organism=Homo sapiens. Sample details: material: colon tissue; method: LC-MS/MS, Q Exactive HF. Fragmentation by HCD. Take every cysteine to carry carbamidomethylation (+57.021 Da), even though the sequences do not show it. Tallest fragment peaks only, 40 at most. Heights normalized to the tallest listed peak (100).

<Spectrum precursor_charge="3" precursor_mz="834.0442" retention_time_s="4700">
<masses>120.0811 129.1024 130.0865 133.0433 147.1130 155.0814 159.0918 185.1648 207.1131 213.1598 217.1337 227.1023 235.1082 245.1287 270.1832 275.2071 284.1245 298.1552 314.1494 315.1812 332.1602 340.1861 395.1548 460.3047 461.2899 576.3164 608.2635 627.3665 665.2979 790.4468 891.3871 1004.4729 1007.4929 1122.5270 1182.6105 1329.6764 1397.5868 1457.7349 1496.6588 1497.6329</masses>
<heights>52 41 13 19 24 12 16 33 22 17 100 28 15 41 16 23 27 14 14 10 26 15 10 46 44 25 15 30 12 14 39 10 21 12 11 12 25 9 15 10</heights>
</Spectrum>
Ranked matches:
* PFSFEGPEIVDCDGCTIDWKK - very strong
Calculated mass: 2499.1086 Da | Mass error: +0.8 ppm | Backbone bonds with an ion: 14 of 20 | Taxon: Homo sapiens | Measured neutral mass: 2499.111 Da
Assignments: 147.1130 [y1], 275.2071 [y2], 461.2899 [y3], 576.3164 [y4], 790.4468 [y6], 1007.4929 [y8], 1122.5270 [y9], 1397.5868 [y11], 1496.6588 [y12], 245.1287 [b2], 332.1602 [b3], 608.2635 [b5], 665.2979 [b6], 891.3871 [b8], 1004.4729 [b9], 129.1024 [y1-H2O], 130.0865 [y1-NH3], 314.1494 [b3-H2O], 217.1337 [a2], 155.0814 [internal-GP], 185.1648 [internal-IV-CO], 207.1131 [internal-FS-CO], 213.1598 [internal-IV], 227.1023 [internal-PE], 235.1082 [internal-FS], 284.1245 [internal-EGP], 315.1812 [internal-WK], 340.1861 [internal-PEI], 120.0811 [immonium F], 133.0433 [immonium C(cam)], 159.0918 [immonium W]